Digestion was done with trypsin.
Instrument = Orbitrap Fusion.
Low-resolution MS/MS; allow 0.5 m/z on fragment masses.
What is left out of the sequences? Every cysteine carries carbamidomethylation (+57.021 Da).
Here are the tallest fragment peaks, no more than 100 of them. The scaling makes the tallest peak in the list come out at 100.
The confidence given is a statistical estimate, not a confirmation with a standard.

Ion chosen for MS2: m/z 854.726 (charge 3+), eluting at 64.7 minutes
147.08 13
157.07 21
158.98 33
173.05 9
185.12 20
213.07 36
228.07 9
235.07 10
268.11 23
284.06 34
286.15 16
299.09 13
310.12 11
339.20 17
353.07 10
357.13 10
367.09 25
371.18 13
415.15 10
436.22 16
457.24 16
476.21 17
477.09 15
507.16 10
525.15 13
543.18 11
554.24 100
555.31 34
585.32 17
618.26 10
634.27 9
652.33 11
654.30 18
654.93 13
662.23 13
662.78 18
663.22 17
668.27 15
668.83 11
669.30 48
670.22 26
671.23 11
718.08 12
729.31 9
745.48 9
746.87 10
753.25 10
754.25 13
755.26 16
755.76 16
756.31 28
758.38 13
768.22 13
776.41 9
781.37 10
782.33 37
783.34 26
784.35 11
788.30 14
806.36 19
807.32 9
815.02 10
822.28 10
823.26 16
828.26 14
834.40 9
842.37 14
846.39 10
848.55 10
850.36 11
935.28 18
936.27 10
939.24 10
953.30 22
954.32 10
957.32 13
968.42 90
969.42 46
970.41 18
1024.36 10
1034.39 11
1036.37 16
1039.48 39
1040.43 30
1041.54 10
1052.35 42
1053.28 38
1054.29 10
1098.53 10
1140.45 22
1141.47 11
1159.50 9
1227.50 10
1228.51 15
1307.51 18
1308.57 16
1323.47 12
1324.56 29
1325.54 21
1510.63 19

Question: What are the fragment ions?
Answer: y1 +K at 147.08 | y2 +Y at 310.12 | y4 +PF at 554.24 | y5 +D at 669.30 | y6 +I at 782.33 | y7 +W at 968.42 | y8 +A at 1039.48 | y9 +T at 1140.45 | y10 +S at 1227.50 | y13 +PDA at 1510.63 | y13 2+ at 756.31 | b2 +AI at 185.12 | b3 +N at 299.09 | b8 at 806.36 | b9 +M[Oxidation] at 953.30 | b10 +V at 1052.35 | b13 2+ +PDA at 668.27 | b8-H2O at 788.30 | b9-H2O at 935.28 | b10-H2O at 1034.39 | a2 at 157.07 | a10 at 1024.36 | y3 or b5 at 457.24 | immonium W at 158.98 | y4 13C at 555.31 | y5 13C at 670.22 | b8 13C at 807.32 | b9 13C at 954.32 | y7 13C at 969.42 | y8 13C at 1040.43 | y9 13C at 1141.47

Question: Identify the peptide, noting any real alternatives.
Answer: AINASDM[Oxidation]SM[Oxidation]VPDASTAWIDPFYK - high

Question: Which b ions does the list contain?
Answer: b2, b3, b8, b9, b10 and b13.

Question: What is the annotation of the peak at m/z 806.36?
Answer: The m/z 806.36 peak is b8, meaning the first 8 residues (AINASDMS), charge 1+.